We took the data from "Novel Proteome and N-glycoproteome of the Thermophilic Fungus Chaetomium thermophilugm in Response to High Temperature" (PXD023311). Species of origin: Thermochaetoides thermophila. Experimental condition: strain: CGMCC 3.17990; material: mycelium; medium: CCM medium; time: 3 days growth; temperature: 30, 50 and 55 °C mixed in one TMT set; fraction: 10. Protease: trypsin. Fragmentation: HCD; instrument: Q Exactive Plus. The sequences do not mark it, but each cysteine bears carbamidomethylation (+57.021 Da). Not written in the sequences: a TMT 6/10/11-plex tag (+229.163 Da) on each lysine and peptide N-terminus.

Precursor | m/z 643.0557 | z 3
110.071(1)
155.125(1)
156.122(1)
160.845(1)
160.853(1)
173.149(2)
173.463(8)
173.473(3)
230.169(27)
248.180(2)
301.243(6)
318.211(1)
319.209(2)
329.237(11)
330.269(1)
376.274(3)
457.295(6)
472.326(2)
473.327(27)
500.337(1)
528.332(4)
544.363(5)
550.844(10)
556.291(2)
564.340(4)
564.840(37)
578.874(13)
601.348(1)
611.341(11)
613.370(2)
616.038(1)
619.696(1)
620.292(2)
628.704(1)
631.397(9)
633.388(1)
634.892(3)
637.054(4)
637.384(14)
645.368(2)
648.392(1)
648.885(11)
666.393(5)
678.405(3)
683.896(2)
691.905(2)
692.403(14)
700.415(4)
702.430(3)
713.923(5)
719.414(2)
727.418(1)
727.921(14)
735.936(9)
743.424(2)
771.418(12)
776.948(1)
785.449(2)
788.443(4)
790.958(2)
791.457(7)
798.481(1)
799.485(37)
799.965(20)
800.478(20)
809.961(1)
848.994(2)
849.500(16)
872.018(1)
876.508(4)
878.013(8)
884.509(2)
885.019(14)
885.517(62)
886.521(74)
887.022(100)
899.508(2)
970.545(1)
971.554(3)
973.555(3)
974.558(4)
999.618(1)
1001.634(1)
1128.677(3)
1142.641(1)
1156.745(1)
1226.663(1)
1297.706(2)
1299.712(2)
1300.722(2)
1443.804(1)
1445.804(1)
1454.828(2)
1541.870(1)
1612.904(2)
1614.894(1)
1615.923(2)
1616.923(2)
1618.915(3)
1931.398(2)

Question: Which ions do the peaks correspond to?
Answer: {"376.274": "y1", "473.327": "y2", "544.363": "y3", "631.397": "y4", "702.430": "y5", "799.485": "y6", "1156.745": "y7", "578.874": "y7 2+", "700.415": "y9 2+", "735.936": "y10 2+", "799.965": "y11 2+", "329.237": "b1", "457.295": "b2", "528.332": "b3", "771.418": "b5", "1128.677": "b6", "564.840": "b6 2+", "613.370": "b7 2+", "648.885": "b8 2+", "692.403": "b9 2+", "1454.828": "b10", "727.921": "b10 2+", "691.905": "y9-NH3 2+", "727.418": "y10-NH3 2+", "790.958": "y11-H2O 2+", "791.457": "y11-NH3 2+", "301.243": "a1", "500.337": "a3", "743.424": "a5", "637.054": "precursor-H2O 3+", "637.384": "precursor-NH3 3+", "601.348": "internal-NEK", "230.169": "whole tag"}

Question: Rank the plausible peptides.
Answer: VQANEKPASAPK, probability 99%

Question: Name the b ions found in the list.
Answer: b1, b2, b3, b5, b6, b7, b8, b9 and b10.

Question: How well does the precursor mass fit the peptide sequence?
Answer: Since the calculated m/z is 643.0575, the error works out to -2.8 ppm.